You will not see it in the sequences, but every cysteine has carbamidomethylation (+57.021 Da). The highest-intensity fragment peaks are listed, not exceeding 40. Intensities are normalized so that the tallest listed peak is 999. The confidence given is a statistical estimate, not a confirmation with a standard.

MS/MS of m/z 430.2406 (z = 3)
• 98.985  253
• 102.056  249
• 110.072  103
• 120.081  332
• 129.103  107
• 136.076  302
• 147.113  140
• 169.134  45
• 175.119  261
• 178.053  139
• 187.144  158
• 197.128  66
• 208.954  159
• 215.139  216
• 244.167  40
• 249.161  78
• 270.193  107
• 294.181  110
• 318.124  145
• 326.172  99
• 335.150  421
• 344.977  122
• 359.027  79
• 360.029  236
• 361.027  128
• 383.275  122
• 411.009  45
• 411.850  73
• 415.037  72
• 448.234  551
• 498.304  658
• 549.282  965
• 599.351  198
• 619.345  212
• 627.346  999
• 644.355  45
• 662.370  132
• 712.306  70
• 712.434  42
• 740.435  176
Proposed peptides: {"RILDELTLCR": 0.99}
Monoisotopic mass: 1287.6969 Da | Precursor error: +2.4 ppm | Backbone bonds with an ion: 8 of 9 | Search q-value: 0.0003 | Observed mass: 1287.700 Da
Fragment matches: 102.06 is immonium E, 175.12 is y(1), 187.14 is internal LT-28, 197.13 is internal LT-18, 215.14 is internal LT, 270.19 is b(2), 318.12 is y(2)-17, 335.15 is y(2), 383.28 is b(3), 448.23 is y(3), 498.30 is b(4), 549.28 is y(4), 599.35 is a(5), 627.35 is b(5), 644.36 is y(5)-18, 662.37 is y(5), 712.43 is a(6), 740.44 is b(6)

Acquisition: The sample originates from Homo sapiens. Sample details: material: depleted plasma; treatment: adalimumab; clinical group: axial spondyloarthritis, non-responder. Protease used: trypsin. Acquisition was done on Q Exactive HF.